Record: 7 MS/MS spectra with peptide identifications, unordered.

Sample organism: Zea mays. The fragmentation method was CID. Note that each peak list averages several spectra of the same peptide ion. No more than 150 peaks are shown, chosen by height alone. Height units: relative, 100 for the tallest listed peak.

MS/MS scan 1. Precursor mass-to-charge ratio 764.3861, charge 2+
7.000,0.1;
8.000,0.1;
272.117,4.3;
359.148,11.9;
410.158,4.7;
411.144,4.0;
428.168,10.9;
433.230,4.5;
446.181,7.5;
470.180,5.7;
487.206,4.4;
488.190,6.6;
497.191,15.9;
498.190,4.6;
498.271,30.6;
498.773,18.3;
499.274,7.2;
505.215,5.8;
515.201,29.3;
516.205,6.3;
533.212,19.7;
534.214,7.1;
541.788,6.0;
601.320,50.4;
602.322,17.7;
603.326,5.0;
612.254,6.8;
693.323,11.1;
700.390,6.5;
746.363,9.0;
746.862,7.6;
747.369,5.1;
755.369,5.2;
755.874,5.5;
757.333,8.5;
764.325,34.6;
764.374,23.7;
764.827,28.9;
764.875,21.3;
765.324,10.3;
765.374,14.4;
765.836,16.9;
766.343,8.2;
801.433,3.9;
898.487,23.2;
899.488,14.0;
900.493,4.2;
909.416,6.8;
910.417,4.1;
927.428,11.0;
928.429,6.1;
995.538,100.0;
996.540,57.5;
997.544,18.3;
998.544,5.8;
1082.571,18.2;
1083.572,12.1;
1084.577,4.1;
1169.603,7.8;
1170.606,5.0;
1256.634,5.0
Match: AAESSSPPTVPASAAGK
Estimated probability: 0.99
Matched peaks: y11 at 995.538 | y11 iso1 at 996.540 | y7 at 601.320 | y11++ at 498.271 | b6-H2O at 515.201 | prec++ at 764.374 | y10 at 898.487 | prec++ iso1 at 764.875 | b6 at 533.212 | y11++ iso1 at 498.773 | y11 iso2 at 997.544 | y12 at 1082.571 | y7 iso1 at 602.322 | prec++ iso2 at 765.374 | y10 iso1 at 899.488 | y12 iso1 at 1083.572 | b4 at 359.148 | b10 at 927.428 | b5-H2O at 428.168 | y13 at 1169.603 | b5 at 446.181 | y11++ iso2 at 499.274 | b6 iso1 at 534.214 | b10-H2O at 909.416 | b7-H2O at 612.254 | y8 at 700.390 | b6-H2O iso1 at 516.205 | b10 iso1 at 928.429 | y12++ at 541.788 | y11 iso3 at 998.544 | a6 at 505.215 | prec-H2O++ iso1 at 755.874 | prec-H2O++ at 755.369 | y13 iso1 at 1170.606 | y7 iso2 at 603.326 | y14 at 1256.634 | y5 at 433.230 | b3 at 272.117 | y10 iso2 at 900.493 | y12 iso2 at 1084.577 | b10-H2O iso1 at 910.417 | y9 at 801.433

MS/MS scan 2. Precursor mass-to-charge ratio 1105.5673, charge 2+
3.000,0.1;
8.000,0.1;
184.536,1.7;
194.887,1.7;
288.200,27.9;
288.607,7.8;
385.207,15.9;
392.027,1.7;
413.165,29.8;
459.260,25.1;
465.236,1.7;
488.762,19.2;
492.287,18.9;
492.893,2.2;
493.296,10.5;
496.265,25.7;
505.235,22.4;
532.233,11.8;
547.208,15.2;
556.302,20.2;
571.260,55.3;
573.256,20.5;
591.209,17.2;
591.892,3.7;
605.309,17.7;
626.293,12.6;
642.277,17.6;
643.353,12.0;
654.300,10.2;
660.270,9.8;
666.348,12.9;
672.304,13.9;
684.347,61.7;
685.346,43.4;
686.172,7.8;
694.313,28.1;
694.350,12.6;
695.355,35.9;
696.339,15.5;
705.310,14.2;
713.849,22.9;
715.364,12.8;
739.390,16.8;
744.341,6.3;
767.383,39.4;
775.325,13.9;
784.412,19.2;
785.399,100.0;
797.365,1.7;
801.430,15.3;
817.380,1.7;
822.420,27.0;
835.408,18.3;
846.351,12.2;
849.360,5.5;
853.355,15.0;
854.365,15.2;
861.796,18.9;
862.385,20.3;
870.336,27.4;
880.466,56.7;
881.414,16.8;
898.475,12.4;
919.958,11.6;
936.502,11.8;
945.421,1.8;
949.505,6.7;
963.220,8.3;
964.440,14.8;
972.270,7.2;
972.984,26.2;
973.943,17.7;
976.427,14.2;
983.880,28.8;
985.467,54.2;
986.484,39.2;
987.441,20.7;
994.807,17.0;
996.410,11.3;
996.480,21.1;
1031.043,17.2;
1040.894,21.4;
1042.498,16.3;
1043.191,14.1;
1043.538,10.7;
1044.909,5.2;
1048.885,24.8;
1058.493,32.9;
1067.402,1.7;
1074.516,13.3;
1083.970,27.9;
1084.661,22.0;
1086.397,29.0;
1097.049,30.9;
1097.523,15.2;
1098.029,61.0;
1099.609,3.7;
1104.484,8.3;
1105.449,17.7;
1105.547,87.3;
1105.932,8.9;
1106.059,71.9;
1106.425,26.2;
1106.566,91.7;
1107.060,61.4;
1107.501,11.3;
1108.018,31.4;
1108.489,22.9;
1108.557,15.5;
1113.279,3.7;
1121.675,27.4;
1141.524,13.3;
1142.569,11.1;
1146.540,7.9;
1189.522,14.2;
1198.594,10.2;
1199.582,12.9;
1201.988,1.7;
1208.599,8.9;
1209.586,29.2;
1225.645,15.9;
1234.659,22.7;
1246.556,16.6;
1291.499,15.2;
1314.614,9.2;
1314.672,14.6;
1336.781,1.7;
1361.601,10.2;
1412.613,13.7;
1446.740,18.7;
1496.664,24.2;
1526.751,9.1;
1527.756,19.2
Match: AAEIADITLNNVYQAMGFLR
Estimated probability: 0.99
Matched peaks: b8 at 785.399 | prec++ iso2 at 1106.566 | prec++ at 1105.547 | prec++ iso1 at 1106.059 | b7 at 684.347 | prec++ iso3 at 1107.060 | b9-H2O at 880.466 | b6 at 571.260 | y8 at 985.467 | b7 iso1 at 685.346 | b8-H2O at 767.383 | y8 iso1 at 986.484 | prec-NH3++ at 1097.049 | y2 at 288.200 | y7 at 822.420 | int. NVYQ at 505.235 | y4 at 492.287 | b4 at 385.207 | b12 at 1225.645 | b11-H2O at 1108.557 | b7-H2O at 666.348 | y10 iso1 at 1199.582 | y6 at 694.350 | b9 at 898.475 | y4 iso1 at 493.296 | y10 at 1198.594 | y13 at 1526.751 | b12-NH3 at 1208.599

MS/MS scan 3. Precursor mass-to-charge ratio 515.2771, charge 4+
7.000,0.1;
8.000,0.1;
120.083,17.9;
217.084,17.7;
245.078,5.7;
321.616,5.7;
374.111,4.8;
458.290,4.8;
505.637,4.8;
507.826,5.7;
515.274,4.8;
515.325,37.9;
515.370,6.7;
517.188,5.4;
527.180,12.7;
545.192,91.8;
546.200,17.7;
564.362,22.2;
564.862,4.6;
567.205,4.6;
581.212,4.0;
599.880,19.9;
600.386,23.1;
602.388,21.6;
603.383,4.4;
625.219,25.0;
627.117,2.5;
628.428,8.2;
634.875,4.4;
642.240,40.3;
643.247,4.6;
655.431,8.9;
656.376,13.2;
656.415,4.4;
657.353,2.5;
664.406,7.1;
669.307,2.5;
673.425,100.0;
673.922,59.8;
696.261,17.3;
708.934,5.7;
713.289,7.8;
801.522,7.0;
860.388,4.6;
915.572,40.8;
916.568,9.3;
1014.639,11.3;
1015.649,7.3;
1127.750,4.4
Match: DEEGNPAFALVNKATGLAIK
Estimated probability: 0.99
Matched peaks: y7 at 673.425 | b5 at 545.192 | y9 at 915.572 | b6 at 642.240 | b6-NH3 at 625.219 | y12++ iso1 at 600.386 | y11++ at 564.362 | y6 at 602.388 | y12++ at 599.880 | imm(F) at 120.083 | a2 at 217.084 | b5 iso1 at 546.200 | b7-NH3 at 696.261 | b5-H2O at 527.180 | y10 at 1014.639 | y9 iso1 at 916.568 | y7-H2O at 655.431 | b7 at 713.289 | y10 iso1 at 1015.649 | y13-H2O++ at 664.406 | y8 at 801.522 | b2 at 245.078 | y10++ at 507.826 | y14++ at 708.934 | a5 at 517.188 | b3 at 374.111 | y9++ at 458.290 | prec++++ at 515.274 | y11++ iso1 at 564.862 | b6 iso1 at 643.247 | y6 iso1 at 603.383 | y7-NH3 at 656.415 | y11 at 1127.750

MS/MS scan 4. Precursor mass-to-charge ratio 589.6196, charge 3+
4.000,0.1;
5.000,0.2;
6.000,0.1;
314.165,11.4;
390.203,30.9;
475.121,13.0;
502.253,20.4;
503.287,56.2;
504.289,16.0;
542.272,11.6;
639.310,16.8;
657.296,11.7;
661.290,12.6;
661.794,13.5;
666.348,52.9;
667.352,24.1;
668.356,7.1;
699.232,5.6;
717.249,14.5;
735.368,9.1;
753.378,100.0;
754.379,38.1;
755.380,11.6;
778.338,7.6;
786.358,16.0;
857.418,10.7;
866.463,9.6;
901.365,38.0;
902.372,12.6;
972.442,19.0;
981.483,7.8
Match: ALELDDEDISYLTNR
Estimated probability: 0.99
Matched peaks: y6 at 753.378 | y4 at 503.287 | y5 at 666.348 | y6 iso1 at 754.379 | b8 at 901.365 | y3 at 390.203 | y5 iso1 at 667.352 | y4 iso1 at 504.289 | y11-H2O++ at 661.794 | int. DDED at 475.121 | b8 iso1 at 902.372 | b6 at 657.296 | y6 iso2 at 755.380 | b5 at 542.272 | b3 at 314.165 | y7 at 866.463 | y6-H2O at 735.368 | y8 at 981.483 | y5 iso2 at 668.356

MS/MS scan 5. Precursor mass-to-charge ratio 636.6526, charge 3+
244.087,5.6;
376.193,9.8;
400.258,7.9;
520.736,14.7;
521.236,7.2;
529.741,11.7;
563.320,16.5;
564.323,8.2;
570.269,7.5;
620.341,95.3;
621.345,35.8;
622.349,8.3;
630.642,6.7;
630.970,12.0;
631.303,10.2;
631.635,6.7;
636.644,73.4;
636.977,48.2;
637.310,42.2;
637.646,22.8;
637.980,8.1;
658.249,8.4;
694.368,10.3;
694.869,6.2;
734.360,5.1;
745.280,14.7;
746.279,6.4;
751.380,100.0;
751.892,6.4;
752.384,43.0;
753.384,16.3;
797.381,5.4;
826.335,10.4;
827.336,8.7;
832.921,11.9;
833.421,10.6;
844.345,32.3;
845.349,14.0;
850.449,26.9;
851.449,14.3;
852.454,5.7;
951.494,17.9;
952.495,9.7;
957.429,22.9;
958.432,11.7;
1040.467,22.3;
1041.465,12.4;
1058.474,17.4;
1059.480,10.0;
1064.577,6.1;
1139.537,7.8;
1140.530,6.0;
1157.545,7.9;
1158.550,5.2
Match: DQYNHSVLTVMGYKPR
Estimated probability: 0.99
Matched peaks: y6 at 751.380 | y5 at 620.341 | prec+++ at 636.644 | prec+++ iso1 at 636.977 | y6 iso1 at 752.384 | prec+++ iso2 at 637.310 | y5 iso1 at 621.345 | b7 at 844.345 | y7 at 850.449 | b8 at 957.429 | prec+++ iso3 at 637.646 | b9-H2O at 1040.467 | y8 at 951.494 | b9 at 1058.474 | y4 at 563.320 | y6 iso2 at 753.384 | b9-H2O++ at 520.736 | b6 at 745.280 | y7 iso1 at 851.449 | b7 iso1 at 845.349 | b9-H2O iso1 at 1041.465 | prec-NH3+++ at 630.970 | y14++ at 832.921 | b8 iso1 at 958.432 | b9++ at 529.741 | y14++ iso1 at 833.421 | b7-H2O at 826.335 | y12++ at 694.368 | prec-NH3+++ iso1 at 631.303 | b9 iso1 at 1059.480 | y6++ at 376.193 | y8 iso1 at 952.495 | b7-H2O iso1 at 827.336 | b5 at 658.249 | y5 iso2 at 622.349 | y4 iso1 at 564.323 | b10 at 1157.545 | y3 at 400.258 | b10-H2O at 1139.537 | b10-H2O++ at 570.269 | b9-H2O++ iso1 at 521.236 | prec-NH3+++ iso2 at 631.635 | prec-H2O+++ at 630.642 | b6 iso1 at 746.279 | y12++ iso1 at 694.869 | y9 at 1064.577 | b10-H2O iso1 at 1140.530 | y7 iso2 at 852.454 | b2 at 244.087 | b10 iso1 at 1158.550 | y6-NH3 at 734.360

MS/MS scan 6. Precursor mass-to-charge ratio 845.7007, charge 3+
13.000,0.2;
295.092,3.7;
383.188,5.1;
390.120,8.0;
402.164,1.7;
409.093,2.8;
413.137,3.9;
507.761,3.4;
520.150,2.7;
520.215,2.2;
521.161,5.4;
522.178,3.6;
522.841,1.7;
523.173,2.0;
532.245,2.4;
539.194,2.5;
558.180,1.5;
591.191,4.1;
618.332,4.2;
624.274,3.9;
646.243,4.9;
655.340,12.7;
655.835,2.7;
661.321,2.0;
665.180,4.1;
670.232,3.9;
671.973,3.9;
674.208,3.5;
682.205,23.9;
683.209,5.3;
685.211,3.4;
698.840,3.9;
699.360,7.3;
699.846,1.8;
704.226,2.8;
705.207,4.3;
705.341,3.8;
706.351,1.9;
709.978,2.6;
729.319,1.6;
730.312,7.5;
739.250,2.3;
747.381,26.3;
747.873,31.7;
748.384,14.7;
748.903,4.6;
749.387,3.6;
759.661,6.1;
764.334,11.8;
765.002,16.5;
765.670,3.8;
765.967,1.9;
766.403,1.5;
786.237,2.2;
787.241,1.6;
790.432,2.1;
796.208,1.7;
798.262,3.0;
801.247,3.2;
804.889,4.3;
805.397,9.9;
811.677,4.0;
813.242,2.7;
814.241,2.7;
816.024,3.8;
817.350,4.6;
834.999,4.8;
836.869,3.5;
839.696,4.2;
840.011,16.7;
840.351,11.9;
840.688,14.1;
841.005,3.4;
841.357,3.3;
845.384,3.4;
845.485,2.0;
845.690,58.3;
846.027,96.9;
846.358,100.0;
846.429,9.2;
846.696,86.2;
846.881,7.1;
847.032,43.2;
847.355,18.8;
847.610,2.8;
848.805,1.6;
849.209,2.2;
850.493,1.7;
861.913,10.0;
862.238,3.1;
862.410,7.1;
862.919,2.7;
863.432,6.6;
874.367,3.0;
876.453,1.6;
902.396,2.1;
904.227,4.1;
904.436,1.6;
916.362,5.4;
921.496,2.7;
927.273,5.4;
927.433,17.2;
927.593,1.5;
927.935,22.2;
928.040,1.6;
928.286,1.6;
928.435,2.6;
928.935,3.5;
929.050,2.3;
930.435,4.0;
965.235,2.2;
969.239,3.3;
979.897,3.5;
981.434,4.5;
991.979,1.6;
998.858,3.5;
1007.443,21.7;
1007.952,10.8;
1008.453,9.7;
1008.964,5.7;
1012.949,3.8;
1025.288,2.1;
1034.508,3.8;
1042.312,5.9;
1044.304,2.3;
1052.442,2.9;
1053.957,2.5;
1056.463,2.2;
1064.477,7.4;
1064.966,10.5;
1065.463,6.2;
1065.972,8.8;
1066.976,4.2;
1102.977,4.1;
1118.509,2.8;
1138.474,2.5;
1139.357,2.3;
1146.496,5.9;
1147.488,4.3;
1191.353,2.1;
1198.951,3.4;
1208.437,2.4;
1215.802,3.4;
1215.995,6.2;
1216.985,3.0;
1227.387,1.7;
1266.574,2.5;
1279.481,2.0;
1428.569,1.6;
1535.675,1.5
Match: DEYNC[Carbamidomethyl]MNDPSPTVHGLPTSSSAR
Estimated probability: 0.90
Matched peaks: prec+++ iso2 at 846.358 | prec+++ iso1 at 846.027 | prec+++ iso3 at 846.696 | prec+++ at 845.690 | y15++ iso1 at 747.873 | y15++ at 747.381 | b5 at 682.205 | y18++ iso1 at 927.935 | y19++ at 1007.443 | y18++ at 927.433 | prec-NH3+++ at 840.011 | y15++ iso2 at 748.384 | prec-NH3+++ iso2 at 840.688 | y13++ at 655.340 | prec-NH3+++ iso1 at 840.351 | y21+++ at 764.334 | y19++ iso1 at 1007.952 | y20++ iso1 at 1064.966 | y17++ at 861.913 | y19++ iso2 at 1008.453 | y20++ iso3 at 1065.972 | b3-H2O at 390.120 | y20++ at 1064.477 | y17++ iso1 at 862.410 | y20++ iso2 at 1065.463 | b8 at 1042.312 | y19++ iso3 at 1008.964 | b7 at 927.273 | b5 iso1 at 683.209 | int. PSPT at 383.188 | y16++ at 804.889 | prec-H2O+++ at 839.696 | b5-NH3 at 665.180 | y14++ at 698.840 | y7 at 705.341 | b4 at 522.178 | y18++ iso3 at 928.935 | int. NC[Carbamidomethyl]MN at 520.150 | y13++ iso1 at 655.835 | b6 iso1 at 814.241 | b6 at 813.242 | y17++ iso2 at 862.919 | y20+++ at 709.978 | y18++ iso2 at 928.435 | b9 at 1139.357 | b8-NH3 at 1025.288 | b4 iso1 at 523.173 | y7 iso1 at 706.351 | b6-NH3 at 796.208

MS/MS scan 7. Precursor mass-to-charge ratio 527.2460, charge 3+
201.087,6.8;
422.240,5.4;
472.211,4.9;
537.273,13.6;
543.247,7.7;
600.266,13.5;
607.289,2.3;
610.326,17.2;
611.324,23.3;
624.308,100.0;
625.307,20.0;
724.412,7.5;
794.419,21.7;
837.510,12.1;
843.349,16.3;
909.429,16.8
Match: AEEAAAGADGLSDFQK
Estimated probability: 0.99
Matched peaks: y5 at 624.308 | y7 at 794.419 | y5 iso1 at 625.307 | y8 at 909.429 | b10 at 843.349 | y4 at 537.273 | b7 at 600.266 | b6 at 543.247 | b2 at 201.087 | y3 at 422.240 | b5 at 472.211 | y5-NH3 at 607.289